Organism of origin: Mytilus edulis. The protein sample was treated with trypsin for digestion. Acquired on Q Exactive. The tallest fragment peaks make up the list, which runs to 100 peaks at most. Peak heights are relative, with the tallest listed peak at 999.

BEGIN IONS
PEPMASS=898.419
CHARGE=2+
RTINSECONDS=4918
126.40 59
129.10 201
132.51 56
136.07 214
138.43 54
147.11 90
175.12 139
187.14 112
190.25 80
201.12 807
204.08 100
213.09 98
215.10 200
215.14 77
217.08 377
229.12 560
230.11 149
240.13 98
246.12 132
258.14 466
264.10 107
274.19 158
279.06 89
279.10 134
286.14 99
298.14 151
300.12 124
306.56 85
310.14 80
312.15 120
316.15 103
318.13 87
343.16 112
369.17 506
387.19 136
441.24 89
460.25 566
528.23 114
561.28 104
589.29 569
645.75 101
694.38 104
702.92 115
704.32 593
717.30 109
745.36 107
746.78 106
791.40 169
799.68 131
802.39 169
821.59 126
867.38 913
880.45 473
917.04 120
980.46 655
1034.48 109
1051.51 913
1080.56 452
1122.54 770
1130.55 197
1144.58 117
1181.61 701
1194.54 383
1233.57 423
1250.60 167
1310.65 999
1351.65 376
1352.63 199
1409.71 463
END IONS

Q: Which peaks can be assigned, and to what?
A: 129.10 = y1-H2O | 136.07 = imm. Y | 147.11 = y1 | 201.12 = a2 | 217.08 = internal SE | 229.12 = b2 | 230.11 = internal TQ | 258.14 = y2-NH3 | 279.10 = internal YD | 298.14 = b3-H2O | 300.12 = internal SET-H2O | 316.15 = b3 | 318.13 = internal SET | 460.25 = y4 | 528.23 = b5-H2O | 589.29 = y5 | 704.32 = y6 | 867.38 = y7 | 980.46 = y8 | 1034.48 = y9-NH3 | 1051.51 = y9 | 1122.54 = y10 | 1233.57 = y11-NH3 | 1250.60 = y11 | 1351.65 = y12

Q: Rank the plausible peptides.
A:
1. DLSETQAALYDEGQQK (0.99)

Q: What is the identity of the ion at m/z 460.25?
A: At m/z 460.25 the ion is y4, which denotes the last 4 residues (GQQK), charge 1+.